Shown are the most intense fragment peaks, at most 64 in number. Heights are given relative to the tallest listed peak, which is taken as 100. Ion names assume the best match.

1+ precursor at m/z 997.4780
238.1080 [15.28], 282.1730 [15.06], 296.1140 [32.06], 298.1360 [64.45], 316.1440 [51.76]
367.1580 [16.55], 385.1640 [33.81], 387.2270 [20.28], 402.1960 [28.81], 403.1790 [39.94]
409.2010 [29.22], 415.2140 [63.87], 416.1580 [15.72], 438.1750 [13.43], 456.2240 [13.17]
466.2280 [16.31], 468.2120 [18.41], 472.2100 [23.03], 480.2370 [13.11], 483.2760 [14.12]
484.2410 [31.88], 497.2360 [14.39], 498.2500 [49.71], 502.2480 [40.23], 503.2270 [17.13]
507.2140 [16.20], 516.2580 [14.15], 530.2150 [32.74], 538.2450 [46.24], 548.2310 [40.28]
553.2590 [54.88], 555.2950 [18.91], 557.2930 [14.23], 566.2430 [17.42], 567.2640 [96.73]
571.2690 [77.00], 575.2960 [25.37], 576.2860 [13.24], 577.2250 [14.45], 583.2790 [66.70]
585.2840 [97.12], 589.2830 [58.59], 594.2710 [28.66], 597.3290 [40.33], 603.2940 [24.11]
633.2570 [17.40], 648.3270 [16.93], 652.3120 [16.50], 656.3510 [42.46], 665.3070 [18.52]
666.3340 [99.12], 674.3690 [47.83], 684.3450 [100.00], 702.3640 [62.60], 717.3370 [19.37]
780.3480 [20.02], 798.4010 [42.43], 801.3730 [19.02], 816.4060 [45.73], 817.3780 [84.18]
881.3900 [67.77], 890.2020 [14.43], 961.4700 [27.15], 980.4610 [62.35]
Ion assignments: y_2 = 296.1140, y_3 = 409.2010, y_5 = 583.2790, b_3 = 316.1440, b_4 = 415.2140, b_5 = 502.2480, b_6 = 589.2830, b_7 = 702.3640, b_8 = 816.4060, y_5-NH3 = 566.2430, y_6-NH3 = 665.3070, y_8-NH3 = 881.3900, b_5-H2O = 484.2410, b_6-H2O = 571.2690, b_7-H2O = 684.3450, b_8-H2O = 798.4010, a_4 = 387.2270, a_7 = 674.3690, prec-NH3 = 980.4610, int. SSLN = 402.1960, int. SEVS = 403.1790
Interpretation: VSEVSSLNY
Probability: 99%
Mods: none; Precursor mass error: -5.7 ppm; Matched intensity: 43%; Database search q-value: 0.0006; From protein: Zinc finger protein Rlf (RLF, Q13129); Location: 65-73; Protein's organism: Homo sapiens; Residues the ladder does not order: V1-E3

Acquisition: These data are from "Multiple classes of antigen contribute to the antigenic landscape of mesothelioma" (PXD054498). The biological source of the sample is Homo sapiens. Recorded for this sample: material: pleural effusion cells; clinical group: epithelioid malignant pleural mesothelioma; extract: HLA class I peptides (W6/32 immunoprecipitation). Keep in mind that nobody digested this sample with a protease before measuring it. Source instrument: Bruker Daltonics timsTOF series.